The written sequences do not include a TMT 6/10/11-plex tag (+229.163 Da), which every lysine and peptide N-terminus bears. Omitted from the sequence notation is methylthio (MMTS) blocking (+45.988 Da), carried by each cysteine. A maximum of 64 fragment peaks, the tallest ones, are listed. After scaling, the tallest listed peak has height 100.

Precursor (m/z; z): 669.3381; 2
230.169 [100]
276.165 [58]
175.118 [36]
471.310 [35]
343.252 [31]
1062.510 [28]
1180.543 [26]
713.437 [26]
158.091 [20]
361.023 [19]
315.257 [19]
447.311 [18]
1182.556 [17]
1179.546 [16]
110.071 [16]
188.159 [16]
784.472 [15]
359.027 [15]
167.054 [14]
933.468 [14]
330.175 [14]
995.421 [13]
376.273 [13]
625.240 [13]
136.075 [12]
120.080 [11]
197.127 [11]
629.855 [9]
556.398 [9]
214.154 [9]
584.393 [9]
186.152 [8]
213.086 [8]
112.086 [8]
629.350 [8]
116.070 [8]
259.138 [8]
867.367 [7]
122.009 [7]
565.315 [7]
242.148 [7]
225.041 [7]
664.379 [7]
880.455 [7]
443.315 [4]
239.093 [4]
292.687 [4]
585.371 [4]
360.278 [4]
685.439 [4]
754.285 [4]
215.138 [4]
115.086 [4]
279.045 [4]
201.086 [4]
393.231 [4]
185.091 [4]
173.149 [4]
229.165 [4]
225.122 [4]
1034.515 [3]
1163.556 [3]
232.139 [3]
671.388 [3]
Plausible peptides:
  LQLEACETR 99%
Modified residues: only the fixed ones
Elemental formula: C52[13C]4H97N14[15N]O18S2
Calculated monoisotopic mass: 1336.6682 Da
Precursor mass error: -4.9 ppm
Peak labels:
230.169 [100] tag ion
276.165 [58] y2
175.118 [36] y1
471.310 [35] b2
343.252 [31] b1
1062.510 [28] b7
1180.543 [26] unassigned
713.437 [26] b4
158.091 [20] y1-NH3
361.023 [19] unassigned
315.257 [19] a1
447.311 [18] unassigned
1182.556 [17] unassigned
1179.546 [16] unassigned
110.071 [16] unassigned
188.159 [16] unassigned
784.472 [15] b5
359.027 [15] unassigned
167.054 [14] unassigned
933.468 [14] b6
330.175 [14] unassigned
995.421 [13] y8
376.273 [13] unassigned
625.240 [13] y5
136.075 [12] unassigned
120.080 [11] unassigned
197.127 [11] unassigned
629.855 [9] unassigned
556.398 [9] a3
214.154 [9] QL-CO internal
584.393 [9] b3
186.152 [8] unassigned
213.086 [8] unassigned
112.086 [8] R-NH3 immonium
629.350 [8] unassigned
116.070 [8] unassigned
259.138 [8] y2-NH3
867.367 [7] y7
122.009 [7] unassigned
565.315 [7] unassigned
242.148 [7] QL internal
225.041 [7] unassigned
664.379 [7] unassigned
880.455 [7] unassigned
443.315 [4] a2
239.093 [4] unassigned
292.687 [4] unassigned
585.371 [4] unassigned
360.278 [4] unassigned
685.439 [4] a4
754.285 [4] y6
215.138 [4] unassigned
115.086 [4] unassigned
279.045 [4] CE internal
201.086 [4] EA internal
393.231 [4] unassigned
185.091 [4] unassigned
173.149 [4] unassigned
229.165 [4] unassigned
225.122 [4] unassigned
1034.515 [3] a7
1163.556 [3] b8
232.139 [3] unassigned
671.388 [3] unassigned

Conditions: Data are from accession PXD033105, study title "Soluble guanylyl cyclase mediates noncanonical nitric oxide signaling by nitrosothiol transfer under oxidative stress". The study's record names Mus musculus and Rattus norvegicus. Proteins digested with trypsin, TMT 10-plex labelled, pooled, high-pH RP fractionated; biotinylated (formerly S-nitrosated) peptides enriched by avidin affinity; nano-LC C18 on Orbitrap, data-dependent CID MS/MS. Protease for the digest: trypsin. The instrument used was Q Exactive HF.